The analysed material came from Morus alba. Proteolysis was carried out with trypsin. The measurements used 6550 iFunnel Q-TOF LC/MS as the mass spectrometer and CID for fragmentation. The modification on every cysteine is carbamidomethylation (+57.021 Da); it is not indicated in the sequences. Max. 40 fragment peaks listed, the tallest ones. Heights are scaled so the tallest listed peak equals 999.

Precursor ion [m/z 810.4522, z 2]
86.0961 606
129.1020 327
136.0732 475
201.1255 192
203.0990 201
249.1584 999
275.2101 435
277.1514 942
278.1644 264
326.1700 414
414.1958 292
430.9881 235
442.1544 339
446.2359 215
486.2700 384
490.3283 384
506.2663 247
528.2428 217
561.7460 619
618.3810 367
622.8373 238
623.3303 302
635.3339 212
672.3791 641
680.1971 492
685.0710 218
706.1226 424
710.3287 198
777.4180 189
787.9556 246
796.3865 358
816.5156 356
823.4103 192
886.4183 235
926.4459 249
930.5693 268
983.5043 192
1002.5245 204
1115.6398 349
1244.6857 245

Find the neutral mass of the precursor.
Take the m/z, subtract 1.00728, multiply what remains by 2, and you get 1618.890 Da.

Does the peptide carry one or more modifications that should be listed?
No reportable modification.

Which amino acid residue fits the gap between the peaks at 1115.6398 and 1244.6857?
Taking the difference yields 129.0459, in agreement with glutamate (E), residue mass 129.0426.

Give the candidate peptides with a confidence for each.
YIVENANVVETIKK
Certainty: confident

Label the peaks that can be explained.
imm(L/I) 86.0961 | y1-H2O 129.1020 | imm(Y) 136.0732 | a2 249.1584 | y2 275.2101 | b2 277.1514 | internal VENA 414.1958 | y5 618.3810 | y11^2 622.8373 | y12^2 672.3791 | y7 816.5156 | b8-NH3 886.4183 | y8 930.5693 | b9 1002.5245 | y10 1115.6398 | y11 1244.6857